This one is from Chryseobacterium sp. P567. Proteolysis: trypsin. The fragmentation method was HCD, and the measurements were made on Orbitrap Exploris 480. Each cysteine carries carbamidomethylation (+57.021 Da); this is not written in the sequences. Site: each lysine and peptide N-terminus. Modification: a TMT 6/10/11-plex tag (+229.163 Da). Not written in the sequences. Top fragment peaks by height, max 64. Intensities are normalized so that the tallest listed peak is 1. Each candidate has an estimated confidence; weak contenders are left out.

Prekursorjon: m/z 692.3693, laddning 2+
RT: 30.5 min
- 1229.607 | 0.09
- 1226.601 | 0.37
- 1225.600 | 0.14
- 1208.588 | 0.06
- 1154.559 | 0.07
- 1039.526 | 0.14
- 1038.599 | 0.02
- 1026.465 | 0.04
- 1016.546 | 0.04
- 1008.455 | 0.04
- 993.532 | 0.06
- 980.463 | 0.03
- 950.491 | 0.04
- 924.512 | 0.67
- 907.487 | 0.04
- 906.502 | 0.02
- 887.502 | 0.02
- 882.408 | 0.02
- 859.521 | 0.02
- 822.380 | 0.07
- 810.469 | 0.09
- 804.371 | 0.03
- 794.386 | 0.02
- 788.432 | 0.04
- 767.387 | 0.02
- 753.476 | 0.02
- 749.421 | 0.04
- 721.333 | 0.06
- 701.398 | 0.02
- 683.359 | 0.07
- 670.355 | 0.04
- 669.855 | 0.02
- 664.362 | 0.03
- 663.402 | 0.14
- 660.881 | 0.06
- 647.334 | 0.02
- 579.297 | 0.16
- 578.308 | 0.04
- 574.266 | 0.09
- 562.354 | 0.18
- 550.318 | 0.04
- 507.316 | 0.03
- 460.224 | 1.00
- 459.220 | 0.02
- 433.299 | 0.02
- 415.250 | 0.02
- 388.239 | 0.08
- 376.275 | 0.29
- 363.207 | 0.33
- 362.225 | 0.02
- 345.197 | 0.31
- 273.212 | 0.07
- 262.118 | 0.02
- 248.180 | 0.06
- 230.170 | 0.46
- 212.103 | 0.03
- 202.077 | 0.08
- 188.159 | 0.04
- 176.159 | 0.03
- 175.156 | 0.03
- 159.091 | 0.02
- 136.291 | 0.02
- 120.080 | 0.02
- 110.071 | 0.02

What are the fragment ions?
376.28	y1
562.35	y2
663.40	y3
810.47	y4
924.51	y5
345.20	b1
460.22	b2
574.27	b3
721.33	b4
822.38	b5
1008.46	b6
906.50	y5-H2O
907.49	y5-NH3
804.37	b5-H2O
794.39	a5
980.46	a6
683.36	precursor-H2O++
262.12	internal NF
120.08	imm F
159.09	imm W
230.17	cleaved tag

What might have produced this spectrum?
DN[Deamidated]NFTWK
Confidence in the match: high

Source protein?
Methionine--tRNA ligase (metG, A0AAD0YSA4, Chryseobacterium indologenes), residues 371 to 377; it is shared, with other genes numbering 1.